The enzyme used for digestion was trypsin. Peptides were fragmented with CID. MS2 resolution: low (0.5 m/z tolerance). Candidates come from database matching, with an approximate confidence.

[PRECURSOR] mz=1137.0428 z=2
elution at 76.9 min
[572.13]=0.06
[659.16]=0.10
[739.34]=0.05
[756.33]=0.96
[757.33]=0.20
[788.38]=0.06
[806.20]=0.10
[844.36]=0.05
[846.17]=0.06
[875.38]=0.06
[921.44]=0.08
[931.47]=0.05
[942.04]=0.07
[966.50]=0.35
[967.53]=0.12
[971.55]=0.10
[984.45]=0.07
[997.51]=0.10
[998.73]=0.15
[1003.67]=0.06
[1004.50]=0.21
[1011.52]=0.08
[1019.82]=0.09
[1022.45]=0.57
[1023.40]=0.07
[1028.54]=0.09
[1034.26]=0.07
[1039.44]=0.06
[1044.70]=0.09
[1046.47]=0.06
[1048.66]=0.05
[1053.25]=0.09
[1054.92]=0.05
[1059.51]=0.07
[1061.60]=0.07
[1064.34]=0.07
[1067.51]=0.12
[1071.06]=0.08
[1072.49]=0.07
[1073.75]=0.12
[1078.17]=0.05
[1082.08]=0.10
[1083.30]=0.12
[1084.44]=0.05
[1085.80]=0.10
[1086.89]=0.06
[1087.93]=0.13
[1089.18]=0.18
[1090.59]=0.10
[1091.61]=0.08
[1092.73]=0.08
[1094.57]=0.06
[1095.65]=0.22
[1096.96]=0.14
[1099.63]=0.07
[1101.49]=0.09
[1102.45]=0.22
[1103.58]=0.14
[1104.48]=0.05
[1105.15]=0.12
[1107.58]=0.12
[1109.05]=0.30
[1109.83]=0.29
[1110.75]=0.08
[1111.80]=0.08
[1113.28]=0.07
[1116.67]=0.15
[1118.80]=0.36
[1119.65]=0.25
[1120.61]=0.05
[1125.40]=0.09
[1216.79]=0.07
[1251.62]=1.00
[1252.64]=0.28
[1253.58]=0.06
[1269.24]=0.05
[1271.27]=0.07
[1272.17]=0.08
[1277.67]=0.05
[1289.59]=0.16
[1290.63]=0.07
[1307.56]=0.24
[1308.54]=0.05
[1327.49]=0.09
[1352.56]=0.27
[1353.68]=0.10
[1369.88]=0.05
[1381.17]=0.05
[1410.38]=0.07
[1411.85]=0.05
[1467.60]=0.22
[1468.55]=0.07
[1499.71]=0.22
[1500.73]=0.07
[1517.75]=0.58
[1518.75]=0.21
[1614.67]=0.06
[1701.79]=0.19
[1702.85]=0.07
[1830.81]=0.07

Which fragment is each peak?
659.16 y5 or b6
739.34 y6-NH3
756.33 y6
757.33 y6 M+1
788.38 b7-H2O
921.44 b8
966.50 y8
967.53 y8 M+1
1004.50 b9-H2O
1022.45 b9
1023.40 b9 M+1
1067.51 y9
1101.49 b10-H2O
1251.62 y11
1252.64 y11 M+1
1289.59 b12-H2O
1290.63 b12-H2O M+1
1307.56 b12
1308.54 b12 M+1
1352.56 y12
1353.68 y12 M+1
1467.60 y13
1468.55 y13 M+1
1499.71 b14-H2O
1500.73 b14-H2O M+1
1517.75 b14
1518.75 b14 M+1
1701.79 y15 or b16

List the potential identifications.
1) SEILESFDTPSTPIPSFDYK [secure, 99%]

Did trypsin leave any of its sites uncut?
Count: 0.

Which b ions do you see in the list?
b8, b9, b12 and b14.

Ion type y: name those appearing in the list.
y6, y8, y9, y11, y12 and y13.